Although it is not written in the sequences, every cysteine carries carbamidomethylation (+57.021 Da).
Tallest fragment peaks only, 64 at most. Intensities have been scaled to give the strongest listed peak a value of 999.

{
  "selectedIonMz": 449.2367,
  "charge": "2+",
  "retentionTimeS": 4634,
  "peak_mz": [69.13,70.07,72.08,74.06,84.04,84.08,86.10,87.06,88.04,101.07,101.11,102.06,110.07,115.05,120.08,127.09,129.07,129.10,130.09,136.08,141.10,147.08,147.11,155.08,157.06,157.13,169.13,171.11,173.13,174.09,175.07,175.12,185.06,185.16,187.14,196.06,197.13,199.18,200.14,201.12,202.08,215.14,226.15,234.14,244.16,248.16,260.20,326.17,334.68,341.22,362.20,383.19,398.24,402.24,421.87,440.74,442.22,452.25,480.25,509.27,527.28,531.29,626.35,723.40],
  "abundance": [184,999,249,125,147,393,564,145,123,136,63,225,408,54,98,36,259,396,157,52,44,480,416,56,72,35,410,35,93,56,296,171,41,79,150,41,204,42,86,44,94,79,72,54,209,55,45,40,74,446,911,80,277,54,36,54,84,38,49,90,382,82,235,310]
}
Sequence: SSPVEGPPK (high, 99%)
Mods: none | Monoisotopic mass: 896.4603 Da | Backbone bonds with an ion: 7 of 8 | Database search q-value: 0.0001 | Measured neutral mass: 896.459 Da | Order not shown by the fragments: none
Assigned peaks: 147.11 = y1 | 244.16 = y2 | 341.22 = y3 | 398.24 = y4 | 527.28 = y5 | 626.35 = y6 | 723.40 = y7 | 362.20 = y7^2+ | 175.07 = b2 | 129.10 = y1-18 | 130.09 = y1-17 | 226.15 = y2-18 | 509.27 = y5-18 | 157.06 = b2-18 | 147.08 = a2 | 127.09 = internal-GP-28 | 155.08 = internal-GP | 169.13 = internal-PV-28 | 197.13 = internal-PV | 326.17 = internal-PVE | 383.19 = internal-PVEG | 480.25 = internal-PVEGP | 70.07 = immonium P | 72.08 = immonium V | 84.04 = immonium E-18 | 84.08 = immonium K-17 | 101.11 = immonium K | 102.06 = immonium E

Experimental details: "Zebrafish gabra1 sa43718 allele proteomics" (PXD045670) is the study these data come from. The sample was prepared from Danio rerio. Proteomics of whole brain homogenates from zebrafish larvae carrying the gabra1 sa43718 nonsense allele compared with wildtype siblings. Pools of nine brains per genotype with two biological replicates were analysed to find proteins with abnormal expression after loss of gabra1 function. Sample conditions: material: whole brain homogenate. Enzyme used for proteolysis: trypsin. For these measurements the instrument was Q Exactive.